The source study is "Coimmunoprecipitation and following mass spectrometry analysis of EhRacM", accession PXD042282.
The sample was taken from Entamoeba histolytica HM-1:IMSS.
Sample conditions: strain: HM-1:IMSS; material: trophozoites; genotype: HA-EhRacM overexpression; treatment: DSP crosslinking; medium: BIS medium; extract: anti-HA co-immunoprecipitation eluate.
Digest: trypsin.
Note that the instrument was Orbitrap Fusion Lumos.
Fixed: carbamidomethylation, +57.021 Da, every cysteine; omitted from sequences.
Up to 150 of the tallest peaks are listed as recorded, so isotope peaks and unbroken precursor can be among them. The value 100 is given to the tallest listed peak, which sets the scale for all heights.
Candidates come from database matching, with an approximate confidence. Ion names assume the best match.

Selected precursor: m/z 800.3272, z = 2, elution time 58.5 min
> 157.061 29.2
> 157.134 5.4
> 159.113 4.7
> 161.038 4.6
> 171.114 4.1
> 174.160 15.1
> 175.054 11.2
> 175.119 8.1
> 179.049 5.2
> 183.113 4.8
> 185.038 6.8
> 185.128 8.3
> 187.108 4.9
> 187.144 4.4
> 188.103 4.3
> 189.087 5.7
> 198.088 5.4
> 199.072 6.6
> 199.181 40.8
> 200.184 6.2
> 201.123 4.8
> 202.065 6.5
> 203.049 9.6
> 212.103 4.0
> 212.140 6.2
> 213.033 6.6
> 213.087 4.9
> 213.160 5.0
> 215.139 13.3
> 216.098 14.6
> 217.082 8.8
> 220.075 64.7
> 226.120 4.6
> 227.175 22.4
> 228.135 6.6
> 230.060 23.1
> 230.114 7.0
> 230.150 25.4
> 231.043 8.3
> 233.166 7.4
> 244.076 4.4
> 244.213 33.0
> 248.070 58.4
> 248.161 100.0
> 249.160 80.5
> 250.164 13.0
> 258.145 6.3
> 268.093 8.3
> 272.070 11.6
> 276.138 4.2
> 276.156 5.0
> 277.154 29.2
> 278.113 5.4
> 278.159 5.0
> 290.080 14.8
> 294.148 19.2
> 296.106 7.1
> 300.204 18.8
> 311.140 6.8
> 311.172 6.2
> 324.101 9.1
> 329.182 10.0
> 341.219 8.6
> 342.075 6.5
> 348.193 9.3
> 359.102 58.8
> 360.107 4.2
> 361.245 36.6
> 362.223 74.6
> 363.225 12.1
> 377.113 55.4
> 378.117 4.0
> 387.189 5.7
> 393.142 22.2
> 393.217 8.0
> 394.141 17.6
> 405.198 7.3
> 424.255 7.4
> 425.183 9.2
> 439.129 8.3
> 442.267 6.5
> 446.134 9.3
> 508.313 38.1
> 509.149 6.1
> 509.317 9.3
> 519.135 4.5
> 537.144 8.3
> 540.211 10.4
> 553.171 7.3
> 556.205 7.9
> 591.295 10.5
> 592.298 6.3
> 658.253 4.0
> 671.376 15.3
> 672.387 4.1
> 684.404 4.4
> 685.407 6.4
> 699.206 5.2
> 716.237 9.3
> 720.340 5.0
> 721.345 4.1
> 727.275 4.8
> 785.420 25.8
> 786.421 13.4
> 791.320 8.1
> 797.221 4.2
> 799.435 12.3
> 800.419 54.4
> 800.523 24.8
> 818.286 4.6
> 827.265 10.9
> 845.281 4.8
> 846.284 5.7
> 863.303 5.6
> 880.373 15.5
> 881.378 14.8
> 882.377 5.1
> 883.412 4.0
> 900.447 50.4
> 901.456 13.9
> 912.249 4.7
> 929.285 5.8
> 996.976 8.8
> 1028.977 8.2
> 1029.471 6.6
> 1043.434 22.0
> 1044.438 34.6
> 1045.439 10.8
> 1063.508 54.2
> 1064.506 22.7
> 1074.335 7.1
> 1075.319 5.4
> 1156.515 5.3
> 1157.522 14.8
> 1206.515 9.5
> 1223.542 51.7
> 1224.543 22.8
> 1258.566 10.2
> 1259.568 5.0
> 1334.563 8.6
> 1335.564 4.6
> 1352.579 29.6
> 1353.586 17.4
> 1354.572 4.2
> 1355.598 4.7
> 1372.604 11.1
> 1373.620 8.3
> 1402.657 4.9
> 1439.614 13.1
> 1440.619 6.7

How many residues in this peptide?
The peptide has 12 residues.

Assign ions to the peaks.
ion	m/z
IT-CO internal	187.144
SE-CO internal	189.087
SE-H2O internal	199.072
IT internal	215.139
SE internal	217.082
a2	220.075
b2-H2O	230.060
y2-H2O	230.150
b2	248.070
y2	248.161
EC-H2O internal	272.070
NY internal	278.113
EC internal	290.080
CY-CO internal	296.106
YF internal	311.140
CY internal	324.101
b3-H2O	359.102
b3-H2O 13C	360.107
y3	361.245
b3	377.113
b3 13C	378.117
YDN internal	393.142
y6 2+	393.217
NYF internal	425.183
CYD internal	439.129
y4	508.313
a4	509.149
y4 13C	509.317
b4-H2O	519.135
b4	537.144
DNYF internal	540.211
CYDN internal	553.171
YDNY internal	556.205
y5	671.376
y6	785.420
y6 13C	786.421
precursor-H2O 2+	791.320
b6-H2O	797.221
y7-NH3	883.412
y7	900.447
y7 13C	901.456
b7-NH3	912.249
b7	929.285
y8	1063.508
y8 13C	1064.506
b8-H2O	1074.335
b8-NH3	1075.319
y9-NH3	1206.515
y9	1223.542
y9 13C	1224.543
y10-H2O	1334.563
y10-H2O 13C	1335.564
y10	1352.579
y10 13C	1353.586
y11	1439.614
y11 13C	1440.619

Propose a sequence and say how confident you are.
CSECYDNYFITK
Probability correct: 0.99

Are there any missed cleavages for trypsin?
Count: 0.

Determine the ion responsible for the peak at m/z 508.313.
Assignment for m/z 508.313: y4, i.e. the last 4 residues (FITK), charge 1+.

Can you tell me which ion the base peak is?
The m/z 248.161 peak is y2, meaning the last 2 residues (TK), charge 1+.